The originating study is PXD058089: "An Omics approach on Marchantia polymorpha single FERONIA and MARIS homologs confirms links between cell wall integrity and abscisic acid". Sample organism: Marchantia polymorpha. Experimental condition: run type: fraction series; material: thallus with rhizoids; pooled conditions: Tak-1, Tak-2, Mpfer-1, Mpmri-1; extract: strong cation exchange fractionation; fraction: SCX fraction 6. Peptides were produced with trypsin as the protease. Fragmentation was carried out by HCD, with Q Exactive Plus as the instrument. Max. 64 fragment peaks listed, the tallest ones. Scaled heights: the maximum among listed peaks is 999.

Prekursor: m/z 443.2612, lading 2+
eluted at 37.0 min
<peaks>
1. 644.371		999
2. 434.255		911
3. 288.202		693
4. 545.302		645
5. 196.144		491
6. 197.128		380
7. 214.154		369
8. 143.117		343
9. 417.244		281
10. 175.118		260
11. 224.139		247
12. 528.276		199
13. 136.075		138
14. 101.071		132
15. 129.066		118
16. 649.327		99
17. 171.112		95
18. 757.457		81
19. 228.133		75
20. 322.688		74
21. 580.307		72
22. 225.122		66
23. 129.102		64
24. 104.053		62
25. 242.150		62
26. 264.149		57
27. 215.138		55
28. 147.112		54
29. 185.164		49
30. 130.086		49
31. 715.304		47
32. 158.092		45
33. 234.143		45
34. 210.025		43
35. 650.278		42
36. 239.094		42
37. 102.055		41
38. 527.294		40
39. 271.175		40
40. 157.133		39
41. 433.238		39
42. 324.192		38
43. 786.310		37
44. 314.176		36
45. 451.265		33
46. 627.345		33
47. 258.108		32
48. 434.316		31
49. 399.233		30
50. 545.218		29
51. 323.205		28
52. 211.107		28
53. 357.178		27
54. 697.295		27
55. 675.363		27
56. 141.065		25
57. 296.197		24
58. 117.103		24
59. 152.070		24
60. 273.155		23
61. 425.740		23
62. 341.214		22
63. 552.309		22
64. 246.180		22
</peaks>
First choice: QLVQELR
Certainty: 0.65
Runners-up: QIVQELR - 0.35
Neutral mass: 884.508 Da
Peak labels (top candidate): a1 = 101.071; immonium E = 102.055; y1-17 = 158.092; y1 = 175.118; a2 = 214.154; b2-18 = 224.139; b2-17 = 225.122; internal-VQ = 228.133; b2 = 242.150; internal-QE = 258.108; y4-18^2+ = 264.149; y2-17 = 271.175; y4^2+ = 273.155; y2 = 288.202; y5-17^2+ = 314.176; y5^2+ = 322.688; b3-18 = 323.205; b3-17 = 324.192; b3 = 341.214; internal-VQE = 357.178; y3-18 = 399.233; y3 = 417.244; parent-18^2+ = 434.255; b4-18 = 451.265; y4-18 = 527.294; y4-17 = 528.276; y4 = 545.302; b5-18 = 580.307; y5-17 = 627.345; y5 = 644.371; y6 = 757.457